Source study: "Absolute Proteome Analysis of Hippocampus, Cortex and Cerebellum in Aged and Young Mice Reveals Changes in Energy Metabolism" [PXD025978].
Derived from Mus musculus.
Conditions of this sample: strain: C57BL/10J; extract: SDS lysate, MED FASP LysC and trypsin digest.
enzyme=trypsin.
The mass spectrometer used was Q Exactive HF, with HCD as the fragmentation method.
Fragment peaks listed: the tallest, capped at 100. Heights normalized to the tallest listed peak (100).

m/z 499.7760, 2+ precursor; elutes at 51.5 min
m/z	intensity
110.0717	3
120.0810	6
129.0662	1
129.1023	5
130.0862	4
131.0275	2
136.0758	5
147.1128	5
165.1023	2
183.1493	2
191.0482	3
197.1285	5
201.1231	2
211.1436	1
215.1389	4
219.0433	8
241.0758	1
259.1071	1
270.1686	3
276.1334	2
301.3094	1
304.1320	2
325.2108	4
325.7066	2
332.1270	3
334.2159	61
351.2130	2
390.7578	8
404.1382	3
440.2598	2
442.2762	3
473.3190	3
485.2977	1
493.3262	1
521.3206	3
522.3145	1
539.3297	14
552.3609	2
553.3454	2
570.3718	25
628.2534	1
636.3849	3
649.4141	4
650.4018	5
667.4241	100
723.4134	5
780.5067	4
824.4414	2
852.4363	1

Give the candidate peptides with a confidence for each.
CDIPPRGLK, 99%

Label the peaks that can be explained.
y6 at 667.4241 | y6++ at 334.2159 | y5 at 570.3718 | b2 at 219.0433 | y7++ at 390.7578 | y1 at 147.1128 | y1-H2O at 129.1023 | y6-NH3 at 650.4018 | y1-NH3 at 130.0862 | y7 at 780.5067 | a2 at 191.0482 | y4 at 473.3190 | b3 at 332.1270 | internal PPRGL at 521.3206 | internal PPR at 351.2130 | y6-NH3++ at 325.7066 | a8 at 824.4414 | internal IP-CO at 183.1493 | a3 at 304.1320 | y5-NH3 at 553.3454 | b8 at 852.4363 | internal IP at 211.1436

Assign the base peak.
What appears at m/z 667.4241 is y6, namely the last 6 residues (PPRGLK), charge 1+.

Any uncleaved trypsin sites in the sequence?
1, on the C-terminal side of R6.

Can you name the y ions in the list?
y1, y4, y5, y6 and y7.